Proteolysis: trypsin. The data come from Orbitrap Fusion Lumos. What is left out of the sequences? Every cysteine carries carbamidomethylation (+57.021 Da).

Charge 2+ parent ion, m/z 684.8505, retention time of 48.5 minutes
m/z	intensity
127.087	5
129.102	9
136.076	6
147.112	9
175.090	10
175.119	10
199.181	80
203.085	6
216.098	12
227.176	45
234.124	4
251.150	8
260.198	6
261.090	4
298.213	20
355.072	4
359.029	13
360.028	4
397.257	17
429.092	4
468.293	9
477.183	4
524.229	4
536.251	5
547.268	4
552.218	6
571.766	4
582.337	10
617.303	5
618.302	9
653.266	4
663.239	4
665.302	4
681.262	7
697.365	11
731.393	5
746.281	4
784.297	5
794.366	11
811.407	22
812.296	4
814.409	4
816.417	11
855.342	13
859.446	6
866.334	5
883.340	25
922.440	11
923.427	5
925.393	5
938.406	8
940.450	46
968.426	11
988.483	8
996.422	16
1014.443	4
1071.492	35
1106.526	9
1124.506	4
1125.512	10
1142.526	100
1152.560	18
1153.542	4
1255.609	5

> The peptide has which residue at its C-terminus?
Lysine, symbol K.

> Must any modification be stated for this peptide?
Negative.

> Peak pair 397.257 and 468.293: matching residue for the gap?
Observed difference: 71.036. Matching residue: alanine (A). Residue mass: 71.037.

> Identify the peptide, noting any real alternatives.
LIAMENDNAHLK
Confidence: near certain

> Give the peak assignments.
y1-H2O at 129.102, y1 at 147.112, internal-AM-CO at 175.090, a2 at 199.181, internal-AM at 203.085, b2 at 227.176, internal-HL at 251.150, y2 at 260.198, internal-ME at 261.090, b3 at 298.213, y3 at 397.257, y4 at 468.293, y9++ at 536.251, y10++ at 571.766, y5 at 582.337, y6 at 697.365, y7 at 811.407, y8-H2O at 922.440, y8-NH3 at 923.427, y8 at 940.450, y9 at 1071.492, y10-NH3 at 1125.512, y10 at 1142.526, y11 at 1255.609

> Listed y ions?
y1, y2, y3, y4, y5, y6, y7, y8, y9, y10 and y11.